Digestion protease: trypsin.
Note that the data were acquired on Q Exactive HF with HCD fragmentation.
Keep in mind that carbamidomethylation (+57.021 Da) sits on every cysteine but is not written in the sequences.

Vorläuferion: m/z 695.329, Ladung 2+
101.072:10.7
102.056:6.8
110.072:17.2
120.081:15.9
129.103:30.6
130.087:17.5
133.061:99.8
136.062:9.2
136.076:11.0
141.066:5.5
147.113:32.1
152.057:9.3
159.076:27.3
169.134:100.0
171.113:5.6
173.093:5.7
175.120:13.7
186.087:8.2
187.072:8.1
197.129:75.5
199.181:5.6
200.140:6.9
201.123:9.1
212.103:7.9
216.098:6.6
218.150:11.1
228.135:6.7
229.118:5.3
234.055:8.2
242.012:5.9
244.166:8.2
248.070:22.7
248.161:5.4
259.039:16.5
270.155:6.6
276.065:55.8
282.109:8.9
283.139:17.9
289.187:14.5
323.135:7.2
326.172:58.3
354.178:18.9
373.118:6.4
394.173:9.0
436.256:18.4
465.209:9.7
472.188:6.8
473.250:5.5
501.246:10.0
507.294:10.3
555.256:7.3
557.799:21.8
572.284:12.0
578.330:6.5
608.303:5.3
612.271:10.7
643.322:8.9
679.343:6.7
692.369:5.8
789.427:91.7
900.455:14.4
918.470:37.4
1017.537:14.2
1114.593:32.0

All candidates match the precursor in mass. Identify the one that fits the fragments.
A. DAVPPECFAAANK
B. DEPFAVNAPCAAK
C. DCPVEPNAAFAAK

Answer: C (DCPVEPNAAFAAK).

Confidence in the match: 99%
Annotation: [(147.113, "y1 +K"), (218.150, "y2 +A"), (289.187, "y3 +A"), (436.256, "y4 +F"), (507.294, "y5 +A"), (578.330, "y6 +A"), (692.369, "y7 +N"), (789.427, "y8 +P"), (918.470, "y9 +E"), (1017.537, "y10 +V"), (1114.593, "y11 +P"), (557.799, "y11(2+)"), (276.065, "b2 +DC"), (373.118, "b3 +P"), (472.188, "b4 +V"), (129.103, "y1-H2O"), (130.087, "y1-NH3"), (200.140, "y2-H2O"), (201.123, "y2-NH3"), (900.455, "y9-H2O"), (248.070, "a2"), (283.139, "internal PNA"), (326.172, "internal PVE"), (354.178, "internal PNAA"), (501.246, "internal PNAAF"), (572.284, "internal PNAAFA"), (608.303, "internal PVEPNA"), (102.056, "imm(E)"), (120.081, "imm(F)")]